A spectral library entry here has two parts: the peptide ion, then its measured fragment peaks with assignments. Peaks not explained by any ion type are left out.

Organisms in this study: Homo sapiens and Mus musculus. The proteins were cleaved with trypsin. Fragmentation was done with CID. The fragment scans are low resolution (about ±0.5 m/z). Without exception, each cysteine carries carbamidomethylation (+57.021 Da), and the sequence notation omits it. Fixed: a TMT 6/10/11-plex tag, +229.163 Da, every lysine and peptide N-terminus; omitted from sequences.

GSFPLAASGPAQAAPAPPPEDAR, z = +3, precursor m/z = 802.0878
1456.30   6.2 b14 13C
1455.40   11.0 b14
1091.39   7.3 y11
1021.53   6.1 y10 13C
1020.35   19.0 y10
1017.59   10.6 b9
950.38   34.8 y9 13C
949.36   100.0 y9
874.51   9.8 b7 13C
873.34   32.5 b7
792.92   14.3 y17-H2O(2+)
784.13   21.6 b6-H2O
782.43   19.3 y7 13C
781.32   66.6 y7
776.89   10.3 b15(2+)
731.22   11.7 b5
728.21   73.0 b14(2+)
722.94   6.5 y15(2+)
719.51   8.6 b14-H2O(2+)
692.97   92.0 b13(2+)
610.23   3.0 y12(2+)
521.06   15.9 b3
475.28   20.0 y9(2+)
391.11   11.3 y7(2+)
Confidence: firm

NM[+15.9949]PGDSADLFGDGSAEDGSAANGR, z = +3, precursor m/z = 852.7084
1163.08   19.3 b22(2+)
1147.47   20.2 b9 13C
1146.46   38.3 b9
1106.33   38.5 b21(2+)
1097.02   16.8 b21-H2O(2+)
1070.69   23.5 b20(2+)
1061.71   75.1 b20-H2O(2+)
1033.30   21.1 b8 or y22(2+)
963.04   7.0 b17(2+)
947.36   16.1 y10
905.48   23.0 b16(2+)
877.13   19.6 y9 13C
876.26   35.4 y9
859.30   6.4 y9-NH3
841.07   65.0 b15(2+)
832.17   100.0 b15-H2O(2+)
805.62   20.7 b14(2+)
762.18   11.2 y16(2+) or b13(2+)
747.13   27.0 y8
730.32   7.7 y8-NH3
729.27   6.9 y8-H2O
632.17   30.0 y7 or y14(2+)
491.00   22.0 b2
488.31   13.0 y5
417.21   34.7 y4
346.13   27.7 y3
329.12   8.4 y3-NH3
Confidence: firm

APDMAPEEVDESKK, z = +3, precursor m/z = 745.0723
1413.37   8.7 b11
1285.43   4.7 b10 13C
1284.37   15.4 b10
967.27   100.0 y13(2+)
941.32   5.2 b7
929.93   10.8 b13(2+)
860.75   41.4 y11(2+)
759.97   24.1 y9(2+)
739.10   8.3 prec-H2O(3+)
716.23   6.9 b5 13C
715.37   25.9 b5
646.78   23.3 y7(2+)
582.33   15.5 y6(2+)
514.12   5.9 b3 13C
513.18   32.8 b3
410.88   16.0 y3(2+)
301.40   16.0 b1
Confidence: firm